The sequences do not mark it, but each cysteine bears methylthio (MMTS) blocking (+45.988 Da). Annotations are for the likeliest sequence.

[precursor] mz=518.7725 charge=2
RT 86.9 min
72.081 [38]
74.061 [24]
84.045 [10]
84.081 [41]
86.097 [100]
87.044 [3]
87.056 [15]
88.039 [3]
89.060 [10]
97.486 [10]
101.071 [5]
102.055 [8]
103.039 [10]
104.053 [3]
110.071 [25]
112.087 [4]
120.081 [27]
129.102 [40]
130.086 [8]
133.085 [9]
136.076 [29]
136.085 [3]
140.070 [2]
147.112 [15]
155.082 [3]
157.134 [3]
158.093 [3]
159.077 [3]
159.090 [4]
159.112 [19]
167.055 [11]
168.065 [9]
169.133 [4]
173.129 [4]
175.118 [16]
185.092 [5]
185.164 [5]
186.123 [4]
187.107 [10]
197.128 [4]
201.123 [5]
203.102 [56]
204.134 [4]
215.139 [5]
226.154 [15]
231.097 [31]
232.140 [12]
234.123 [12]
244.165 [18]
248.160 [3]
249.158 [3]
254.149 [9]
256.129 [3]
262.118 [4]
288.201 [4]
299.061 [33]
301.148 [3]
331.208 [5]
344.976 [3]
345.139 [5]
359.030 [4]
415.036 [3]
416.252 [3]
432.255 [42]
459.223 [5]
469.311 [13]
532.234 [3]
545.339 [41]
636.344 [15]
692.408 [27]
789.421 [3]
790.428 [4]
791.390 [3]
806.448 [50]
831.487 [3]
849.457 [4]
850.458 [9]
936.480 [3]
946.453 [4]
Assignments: 175.118 is y1, 232.140 is y2, 331.208 is y3, 432.255 is y4, 545.339 is y5, 692.408 is y6, 806.448 is y7, 231.097 is b2, 345.139 is b3, 158.093 is y1-NH3, 789.421 is y7-NH3, 74.061 is a1, 203.102 is a2, 173.129 is int(TV-CO), 197.128 is int(LT-H2O), 201.123 is int(TV), 215.139 is int(LT), 234.123 is int(NF-CO), 262.118 is int(NF), 72.081 is immonium V, 84.045 is immonium E-H2O, 86.097 is immonium L/I, 87.056 is immonium N, 102.055 is immonium E, 112.087 is immonium R-NH3, 120.081 is immonium F, 790.428 is y7-NH3 13C
Possible peptides:
* TENFLTVGR (firm, 99%)
Modifications: none; Molecular formula: C45H73N13O15; Share of listed intensity explained: 54%; Backbone bonds with an ion: 7 of 8; From protein: Uncharacterized protein YGR266W (YGR266W, P53326); Organism: Saccharomyces cerevisiae; Observed mass: 1035.530 Da

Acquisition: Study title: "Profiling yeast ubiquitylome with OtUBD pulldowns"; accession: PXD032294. The sample is from Saccharomyces cerevisiae. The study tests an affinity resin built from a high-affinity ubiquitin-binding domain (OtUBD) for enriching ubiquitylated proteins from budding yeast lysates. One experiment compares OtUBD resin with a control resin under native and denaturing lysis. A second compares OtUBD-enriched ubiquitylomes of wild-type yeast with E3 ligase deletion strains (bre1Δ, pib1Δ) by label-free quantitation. The sample: material: whole cell lysate, affinity pulldown eluate; medium: YPD; time: mid-exponential phase. Enzymatic digestion was performed using trypsin. Which instrument? Q Exactive.